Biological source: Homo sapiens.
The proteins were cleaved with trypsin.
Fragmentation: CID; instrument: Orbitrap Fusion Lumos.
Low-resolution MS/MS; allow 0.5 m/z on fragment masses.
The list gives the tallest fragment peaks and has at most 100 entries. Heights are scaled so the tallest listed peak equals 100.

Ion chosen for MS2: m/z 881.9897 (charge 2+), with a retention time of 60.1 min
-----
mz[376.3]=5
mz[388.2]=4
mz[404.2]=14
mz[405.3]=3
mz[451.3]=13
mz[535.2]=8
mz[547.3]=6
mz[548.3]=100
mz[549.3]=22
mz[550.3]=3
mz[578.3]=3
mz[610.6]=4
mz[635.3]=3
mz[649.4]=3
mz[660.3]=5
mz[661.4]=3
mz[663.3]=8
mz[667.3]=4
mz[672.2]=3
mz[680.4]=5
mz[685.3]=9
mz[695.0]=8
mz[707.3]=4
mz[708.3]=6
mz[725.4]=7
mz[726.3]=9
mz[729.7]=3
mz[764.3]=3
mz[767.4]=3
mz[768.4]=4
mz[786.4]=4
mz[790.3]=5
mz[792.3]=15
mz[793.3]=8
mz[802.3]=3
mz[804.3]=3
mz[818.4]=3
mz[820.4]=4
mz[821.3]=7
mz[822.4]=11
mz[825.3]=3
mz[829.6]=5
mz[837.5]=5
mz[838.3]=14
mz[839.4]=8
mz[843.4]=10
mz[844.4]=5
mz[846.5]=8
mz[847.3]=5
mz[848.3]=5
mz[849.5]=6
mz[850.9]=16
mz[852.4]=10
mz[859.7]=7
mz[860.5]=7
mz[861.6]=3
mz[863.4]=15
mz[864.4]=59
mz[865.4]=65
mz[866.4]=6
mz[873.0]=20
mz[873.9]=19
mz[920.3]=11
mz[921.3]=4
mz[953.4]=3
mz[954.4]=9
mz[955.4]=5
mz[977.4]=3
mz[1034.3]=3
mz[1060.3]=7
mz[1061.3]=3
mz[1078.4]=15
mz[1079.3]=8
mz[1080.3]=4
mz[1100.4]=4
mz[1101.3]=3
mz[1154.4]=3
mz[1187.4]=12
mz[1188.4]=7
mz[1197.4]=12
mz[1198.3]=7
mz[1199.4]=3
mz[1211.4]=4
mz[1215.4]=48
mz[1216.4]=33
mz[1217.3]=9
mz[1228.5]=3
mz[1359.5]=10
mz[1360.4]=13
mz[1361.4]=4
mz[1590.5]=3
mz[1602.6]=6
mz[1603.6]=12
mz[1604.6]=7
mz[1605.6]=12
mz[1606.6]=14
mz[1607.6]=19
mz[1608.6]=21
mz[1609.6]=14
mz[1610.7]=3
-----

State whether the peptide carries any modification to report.
Yes. Reportable: a TMTpro tag on the N-terminus and a TMTpro tag on K10.

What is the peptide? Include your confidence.
#1 (tmtpro)-VMQEQGTHPK(tmtpro): 0.99

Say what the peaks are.
548.3 y_2 | 1215.4 b_8 | 1216.4 b_8 isotope | 549.3 y_2 isotope | 873.0 parent-H2O++ | 792.3 b_4 | 1078.4 b_7 | 404.2 b_1 | 451.3 y_1 | 920.3 b_5 | 843.4 y_5 | 1359.5 y_9 | 685.3 y_3 | 954.4 y_6-NH3 | 663.3 b_3 | 535.2 b_2 | 1079.3 b_7 isotope | 793.3 b_4 isotope | 376.3 a_1 | 844.4 y_5 isotope | 955.4 y_6-NH3 isotope | 680.4 y_9++ | 786.4 y_4 | 768.4 y_4-H2O | 921.3 b_5 isotope | 667.3 y_3-H2O | 953.4 y_6-H2O | 977.4 b_6 | 764.3 a_4 | 635.3 a_3 | 405.3 b_1 isotope | 1228.5 y_8